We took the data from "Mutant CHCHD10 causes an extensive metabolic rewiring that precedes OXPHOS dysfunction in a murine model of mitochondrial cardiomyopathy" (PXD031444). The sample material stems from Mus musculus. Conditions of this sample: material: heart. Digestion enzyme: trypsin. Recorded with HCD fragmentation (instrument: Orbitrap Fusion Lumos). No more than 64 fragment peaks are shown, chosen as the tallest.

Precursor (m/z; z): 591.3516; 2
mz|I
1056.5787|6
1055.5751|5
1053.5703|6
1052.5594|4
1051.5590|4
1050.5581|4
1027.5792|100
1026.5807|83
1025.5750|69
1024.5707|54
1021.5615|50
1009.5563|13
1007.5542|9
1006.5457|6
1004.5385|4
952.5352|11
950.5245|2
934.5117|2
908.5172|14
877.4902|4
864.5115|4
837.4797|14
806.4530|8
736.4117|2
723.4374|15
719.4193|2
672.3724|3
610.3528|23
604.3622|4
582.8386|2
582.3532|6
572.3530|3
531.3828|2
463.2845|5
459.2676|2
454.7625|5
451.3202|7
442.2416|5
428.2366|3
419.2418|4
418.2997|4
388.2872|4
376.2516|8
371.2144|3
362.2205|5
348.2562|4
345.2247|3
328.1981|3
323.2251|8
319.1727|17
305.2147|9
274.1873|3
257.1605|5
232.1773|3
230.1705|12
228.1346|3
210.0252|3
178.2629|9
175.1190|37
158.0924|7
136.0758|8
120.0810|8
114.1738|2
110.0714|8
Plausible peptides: {"(tmtpro)-ASFLNAVR": "99%"}
PTMs: a TMTpro tag on the N-terminus; Calculated mass: 1180.6889 Da; Mass error: -0.2 ppm; Species: Mus musculus; Order not shown by the fragments: none
What each peak is: 120.0810: Imm-F | 158.0924: y1-NH3 | 175.1190: y1 | 257.1605: y2-NH3 | 274.1873: y2 | 305.2147: cleaved tag | 328.1981: y3-NH3 | 345.2247: y3 | 348.2562: a1 | 376.2516: b1 | 442.2416: y4-NH3 | 459.2676: y4 | 463.2845: b2 | 572.3530: y5 | 582.8386: prec-NH3(2+) | 610.3528: b3 | 719.4193: y6 | 723.4374: b4 | 806.4530: y7 | 837.4797: b5 | 908.5172: b6